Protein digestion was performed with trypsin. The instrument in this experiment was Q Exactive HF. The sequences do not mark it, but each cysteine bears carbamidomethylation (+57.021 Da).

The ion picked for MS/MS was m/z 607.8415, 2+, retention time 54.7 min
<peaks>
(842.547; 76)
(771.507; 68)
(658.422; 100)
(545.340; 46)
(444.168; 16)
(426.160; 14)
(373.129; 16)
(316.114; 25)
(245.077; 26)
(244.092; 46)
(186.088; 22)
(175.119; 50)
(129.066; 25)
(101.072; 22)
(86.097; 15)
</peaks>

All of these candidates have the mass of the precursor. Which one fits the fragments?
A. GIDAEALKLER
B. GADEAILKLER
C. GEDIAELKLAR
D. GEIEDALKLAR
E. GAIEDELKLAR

B, that is, GADEAILKLER.

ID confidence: 0.99
Fragment annotation:
y5	658.422
y7	842.547
y6	771.507
y1	175.119
y4	545.340
b3	244.092
internal DE	245.077
b2	129.066
internal ADE	316.114
a2	101.072
b4	373.129
b5	444.168
immonium L/I	86.097
b5-H2O	426.160